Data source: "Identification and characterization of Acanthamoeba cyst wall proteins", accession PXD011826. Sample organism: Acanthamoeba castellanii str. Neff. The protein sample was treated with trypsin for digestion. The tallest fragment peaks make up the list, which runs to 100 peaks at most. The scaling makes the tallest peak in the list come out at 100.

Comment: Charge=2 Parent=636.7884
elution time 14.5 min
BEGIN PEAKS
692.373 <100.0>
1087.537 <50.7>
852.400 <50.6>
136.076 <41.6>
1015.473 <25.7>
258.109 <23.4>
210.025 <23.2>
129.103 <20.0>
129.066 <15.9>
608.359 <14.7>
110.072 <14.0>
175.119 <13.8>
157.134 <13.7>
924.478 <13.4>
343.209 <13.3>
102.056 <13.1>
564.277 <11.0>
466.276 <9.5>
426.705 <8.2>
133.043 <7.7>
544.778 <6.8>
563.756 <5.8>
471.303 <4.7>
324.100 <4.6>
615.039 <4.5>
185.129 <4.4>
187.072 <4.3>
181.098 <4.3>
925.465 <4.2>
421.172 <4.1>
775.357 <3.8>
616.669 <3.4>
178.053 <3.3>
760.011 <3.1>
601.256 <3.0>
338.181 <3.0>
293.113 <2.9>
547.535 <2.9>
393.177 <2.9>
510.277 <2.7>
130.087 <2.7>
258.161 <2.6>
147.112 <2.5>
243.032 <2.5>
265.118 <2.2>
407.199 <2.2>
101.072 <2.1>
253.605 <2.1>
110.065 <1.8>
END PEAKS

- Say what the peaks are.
  101.072 (a_2), 102.056 (Imm-E), 129.066 (b_2), 129.103 (y_1-H2O), 130.087 (y_1-NH3), 133.043 (Imm-C(cam)), 136.076 (Imm-Y), 147.112 (y_1), 187.072 (int. GE), 258.109 (b_3), 265.118 (int. EY-CO), 293.113 (int. EY), 324.100 (int. YC[+57.0215]), 338.181 (y_5-NH3²⁺), 393.177 (a_4), 421.172 (b_4), 426.705 (y_6²⁺), 466.276 (y_3), 563.756 (y_8-H2O²⁺), 692.373 (y_5), 852.400 (y_6), 1015.473 (y_7)

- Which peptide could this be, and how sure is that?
  AGEYC[+57.0215]PEYRK (confidence 99%)

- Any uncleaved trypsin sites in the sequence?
  Number missed: 1, directly after R9.